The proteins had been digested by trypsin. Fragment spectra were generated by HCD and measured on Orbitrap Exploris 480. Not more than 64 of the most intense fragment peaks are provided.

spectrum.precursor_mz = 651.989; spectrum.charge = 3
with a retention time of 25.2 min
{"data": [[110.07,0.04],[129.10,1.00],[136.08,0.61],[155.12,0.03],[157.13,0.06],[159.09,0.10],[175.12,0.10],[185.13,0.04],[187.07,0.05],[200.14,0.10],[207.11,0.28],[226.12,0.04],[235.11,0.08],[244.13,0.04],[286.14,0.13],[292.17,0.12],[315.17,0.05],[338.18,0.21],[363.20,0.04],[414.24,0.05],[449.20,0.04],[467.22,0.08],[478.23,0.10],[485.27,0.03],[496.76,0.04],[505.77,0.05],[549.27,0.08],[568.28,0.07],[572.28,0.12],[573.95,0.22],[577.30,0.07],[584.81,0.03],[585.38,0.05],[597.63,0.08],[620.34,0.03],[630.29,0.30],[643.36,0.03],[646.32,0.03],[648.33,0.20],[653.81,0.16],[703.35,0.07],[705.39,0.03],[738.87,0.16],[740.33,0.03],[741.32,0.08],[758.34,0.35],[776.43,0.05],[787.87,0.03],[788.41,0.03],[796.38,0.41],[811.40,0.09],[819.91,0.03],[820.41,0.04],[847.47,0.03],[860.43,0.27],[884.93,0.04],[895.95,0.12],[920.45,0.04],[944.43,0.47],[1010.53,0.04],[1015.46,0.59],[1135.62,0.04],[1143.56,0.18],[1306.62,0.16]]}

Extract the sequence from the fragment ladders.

The precursor, m/z 651.989 with charge state 3+, has neutral mass 1952.945 Da.

From a start of water plus a proton (19.018), the y ions read from the C-terminal end:
y1 175.12: +156.10 = R
y2 338.18: +163.06 = Y
y3 467.22: +129.04 = E
y4 630.29: +163.07 = Y
y5 758.34: +128.05 = Q
y6 944.43: +186.09 = W
y7 1015.46: +71.03 = A
y8 1143.56: +128.10 = K
y9 1306.62: +163.06 = Y
From the final y ion to the full peptide (MH+): 647.33 = an unread stretch

b ions: N-terminus first, starting mass one proton (1.007):
b2 235.11: +234.10 = possibly A + Y, or F + S, or H + P (order not shown)
b3 363.20: +128.09 = K
b4 478.23: +115.03 = D
b5 549.27: +71.04 = A
b6 648.33: +99.06 = V
b7 811.40: +163.07 = Y
b9 1010.53: +199.13 = possibly A + K (order not shown)

From these steps alone: <gap 234.10>KDAVYKAWQYEYR.

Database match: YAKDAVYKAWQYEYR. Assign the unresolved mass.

The gap of 234.10 is YA, calculated 234.100.
Peptide mass: 1952.942 Da (calculated).

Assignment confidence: 0.99
Peak labels: 136.08 is imm. Y, 1015.46 is y7, 944.43 is y6, 796.38 is y12^2, 758.34 is y5, 630.29 is y4, 207.11 is a2, 860.43 is y13^2, 573.95 is y13^3, 338.18 is y2, 648.33 is b6, 1143.56 is y8, 738.87 is y11^2, 1306.62 is y9, 653.81 is y9^2, 286.14 is int. DAV, 292.17 is int. YK, 572.28 is y8^2, 895.95 is y14^2, 200.14 is int. AK, 175.12 is y1, 159.09 is imm. W, 478.23 is b4, 811.40 is b7, 597.63 is y14^3, 235.11 is b2, 549.27 is b5, 741.32 is y5-NH3, 467.22 is y3, 703.35 is y10^2, 505.77 is b9^2, 187.07 is int. DA, 449.20 is int. DAVY, 244.13 is int. KD, 363.20 is b3, 1010.53 is b9, 496.76 is b9-H2O^2, 646.32 is parent-NH3^3, 620.34 is a6, 740.33 is y5-H2O, 787.87 is y12-NH3^2